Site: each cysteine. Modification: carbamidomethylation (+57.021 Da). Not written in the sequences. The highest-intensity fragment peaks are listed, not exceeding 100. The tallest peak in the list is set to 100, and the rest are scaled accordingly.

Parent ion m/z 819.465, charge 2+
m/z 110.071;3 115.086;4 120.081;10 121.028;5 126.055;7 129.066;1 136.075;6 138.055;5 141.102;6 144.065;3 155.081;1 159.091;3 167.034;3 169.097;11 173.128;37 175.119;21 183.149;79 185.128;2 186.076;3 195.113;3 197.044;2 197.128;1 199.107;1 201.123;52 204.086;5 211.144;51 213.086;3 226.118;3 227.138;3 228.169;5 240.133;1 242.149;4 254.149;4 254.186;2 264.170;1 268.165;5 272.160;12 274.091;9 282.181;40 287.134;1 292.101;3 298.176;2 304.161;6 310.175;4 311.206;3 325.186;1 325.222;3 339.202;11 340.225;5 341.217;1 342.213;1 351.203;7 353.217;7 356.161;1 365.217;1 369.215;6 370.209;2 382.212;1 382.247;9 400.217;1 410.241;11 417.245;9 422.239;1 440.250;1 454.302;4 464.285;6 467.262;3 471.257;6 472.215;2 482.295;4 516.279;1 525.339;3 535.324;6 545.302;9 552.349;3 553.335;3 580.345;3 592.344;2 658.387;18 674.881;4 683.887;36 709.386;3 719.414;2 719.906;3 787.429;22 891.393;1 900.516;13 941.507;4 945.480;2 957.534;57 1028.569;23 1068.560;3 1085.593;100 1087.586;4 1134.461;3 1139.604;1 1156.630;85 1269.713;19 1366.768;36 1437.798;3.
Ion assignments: y10 at 1085.593, y11 at 1156.630, internal PL-CO at 183.149, y8 at 957.534, b2 at 201.123, internal PL at 211.144, internal LAP at 282.181, a2 at 173.128, y13 at 1366.768, y13²⁺ at 683.887, y9 at 1028.569, y6 at 787.429, y1 at 175.119, y12 at 1269.713, y5 at 658.387, y7 at 900.516, b3 at 272.160, internal AP at 169.097, internal PLAGA at 410.241, internal PLAG at 339.202, y4 at 545.302, y3 at 417.245, b4-H2O at 351.203, internal APLA at 353.217, b4 at 369.215, internal AP-CO at 141.102, y2 at 304.161, b5-H2O at 464.285, b6-H2O at 535.324, b5 at 482.295, b3-H2O at 254.149, internal LQ at 242.149, y13-H2O²⁺ at 674.881, a5 at 454.302, y14 at 1437.798, internal PLAGAG at 467.262, b6 at 553.335, a6 at 525.339, y10-NH3 at 1068.560, b7-H2O at 592.344, internal LA at 185.128, y2-NH3 at 287.134, y3-NH3 at 400.217, a4 at 341.217, internal AG at 129.066, y11-NH3 at 1139.604
Top hit: SLAPLAGAGLELQLER
Confidence in the match: very high
Competing matches: n/a
Chemical formula: C72H124N20O23
Calculated mass: 1636.9148 Da
Cleavages seen: 14 of 15
Protein: Protein HEG homolog 1 (HEG1, Q9ULI3)
Position in protein: 43-58
Taxon: Homo sapiens
Neutral mass: 1636.915 Da

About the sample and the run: The origin of the sample is Homo sapiens. Experimental condition: material: urine; clinical group: healthy; extract: protein fraction (ultrafiltration retentate, digested); fraction: fraction 3-5; method: LC-MS/MS, Q Exactive. Frag. method: HCD.